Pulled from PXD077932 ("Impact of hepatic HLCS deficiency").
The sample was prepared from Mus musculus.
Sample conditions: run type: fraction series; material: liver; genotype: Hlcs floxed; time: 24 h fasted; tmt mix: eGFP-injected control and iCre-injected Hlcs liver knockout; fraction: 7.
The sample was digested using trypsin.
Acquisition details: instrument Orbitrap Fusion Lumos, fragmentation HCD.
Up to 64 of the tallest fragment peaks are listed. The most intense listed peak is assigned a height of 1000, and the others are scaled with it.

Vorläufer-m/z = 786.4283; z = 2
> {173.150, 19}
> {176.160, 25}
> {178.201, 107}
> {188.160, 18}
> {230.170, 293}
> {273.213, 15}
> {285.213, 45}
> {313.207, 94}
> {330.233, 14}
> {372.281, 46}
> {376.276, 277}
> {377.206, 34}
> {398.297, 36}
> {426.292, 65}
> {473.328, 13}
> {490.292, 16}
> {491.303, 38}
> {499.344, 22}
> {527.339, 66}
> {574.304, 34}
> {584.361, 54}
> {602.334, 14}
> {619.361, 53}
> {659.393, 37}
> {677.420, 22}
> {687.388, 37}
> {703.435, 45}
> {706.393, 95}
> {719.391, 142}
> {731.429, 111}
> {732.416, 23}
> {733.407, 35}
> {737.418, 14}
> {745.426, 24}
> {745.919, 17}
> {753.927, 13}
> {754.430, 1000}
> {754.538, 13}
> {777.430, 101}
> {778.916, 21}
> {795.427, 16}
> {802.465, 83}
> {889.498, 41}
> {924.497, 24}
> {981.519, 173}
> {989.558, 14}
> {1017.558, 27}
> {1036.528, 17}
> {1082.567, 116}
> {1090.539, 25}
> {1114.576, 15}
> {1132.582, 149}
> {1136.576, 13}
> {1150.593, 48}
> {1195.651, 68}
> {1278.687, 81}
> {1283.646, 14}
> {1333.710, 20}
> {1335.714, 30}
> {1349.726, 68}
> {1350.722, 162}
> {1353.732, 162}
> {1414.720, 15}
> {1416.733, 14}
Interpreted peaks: precursor-CH4SO²⁺ 754.430, cleaved tag 230.170, y(1) 376.276, y(7) 981.519, b(9)-CH4SO 1132.582, y(8) 1082.567, b(5)-CH4SO 731.429, y(5) 777.430, y(4) 706.393, b(6)-CH4SO 802.465, y(9) 1195.651, b(3)-CH4SO 527.339, b(2)-CH4SO 426.292, b(4)-CH4SO 584.361, y(3) 619.361, b(7)-CH4SO 889.498, y(2) 491.303, b(1) 377.206, b(8)-CH4SO 1017.558, y(6) 924.497, b(5) 795.427, b(2) 490.292, y(3)-NH3 602.334
Leading candidate: (+229.16)-M(+15.99)LTGFASQDK(+229.16) [firm, 99%]
PTMs: a TMT 6/10/11-plex tag on the N-terminus, oxidation on M1 and a TMT 6/10/11-plex tag on K10; Chemical formula: C63[13C]8H116N14[15N]2O21S; Theoretical neutral mass: 1570.8431 Da; Explained intensity: 64%; From protein: Bile salt export pump (Abcb11, Q9QY30); Location: 921-930; Organism: Mus musculus